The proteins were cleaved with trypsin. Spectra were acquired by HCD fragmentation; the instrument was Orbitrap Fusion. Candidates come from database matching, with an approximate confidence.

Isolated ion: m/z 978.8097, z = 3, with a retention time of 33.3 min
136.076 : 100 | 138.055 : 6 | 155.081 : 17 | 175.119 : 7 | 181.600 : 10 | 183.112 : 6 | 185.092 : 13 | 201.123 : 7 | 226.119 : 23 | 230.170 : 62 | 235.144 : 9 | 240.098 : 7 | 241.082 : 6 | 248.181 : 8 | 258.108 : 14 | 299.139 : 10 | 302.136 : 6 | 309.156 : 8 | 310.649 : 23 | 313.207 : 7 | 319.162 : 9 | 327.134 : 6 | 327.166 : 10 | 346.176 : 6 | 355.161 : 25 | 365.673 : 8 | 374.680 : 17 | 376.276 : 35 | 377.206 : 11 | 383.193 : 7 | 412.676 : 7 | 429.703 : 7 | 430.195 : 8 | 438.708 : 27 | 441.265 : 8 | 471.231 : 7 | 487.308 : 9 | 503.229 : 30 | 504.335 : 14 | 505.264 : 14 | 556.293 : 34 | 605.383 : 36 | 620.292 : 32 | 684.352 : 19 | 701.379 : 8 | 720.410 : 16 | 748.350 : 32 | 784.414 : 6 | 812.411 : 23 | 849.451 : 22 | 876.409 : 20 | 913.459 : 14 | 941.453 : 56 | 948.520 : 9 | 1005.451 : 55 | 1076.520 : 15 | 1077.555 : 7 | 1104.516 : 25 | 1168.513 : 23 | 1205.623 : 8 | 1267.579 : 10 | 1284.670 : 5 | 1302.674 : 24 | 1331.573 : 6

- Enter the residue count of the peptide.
  It contains 21 residues.

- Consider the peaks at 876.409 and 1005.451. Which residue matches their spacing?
  The peaks are 129.042 apart, matching glutamate (E) with residue mass 129.043.

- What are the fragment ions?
  y1 +K(tmt) 376.276; y2 +Q 504.335; y3 +T 605.383; y4 +D 720.410; y5 +E 849.451; y6 +V 948.520; y7 +E 1077.555; y9 +GA 1205.623; y10 +P 1302.674; b1 +(tmt)-M(ox) 377.206; b2 +Q 505.264; b3 +D 620.292; b4 +Q 748.350; b5 +Q 876.409; b6 +E 1005.451; b7 +Y 1168.513; b8 +Y 1331.573; y2-NH3 487.308; y10-H2O 1284.670; b2-CH4SO 441.265; b3-CH4SO 556.293; b4-CH4SO 684.352; b5-CH4SO 812.411; b6-CH4SO 941.453; b7-CH4SO 1104.516; b8-CH4SO 1267.579; internal PG 155.081; internal VT-H2O 183.112; internal VT 201.123; internal PGA 226.119; internal QE-H2O 240.098; internal QE 258.108; internal YY-CO 299.139; internal YY 327.134; internal TPGA 327.166; internal PGAE 355.161; imm(Y) 136.076; whole tag 230.170

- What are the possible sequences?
  (tmt)-M(ox)QDQQEYYVTTPGAEVEDTQK(tmt) [confident, 99%]

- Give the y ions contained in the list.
  y1, y2, y3, y4, y5, y6, y7, y9 and y10.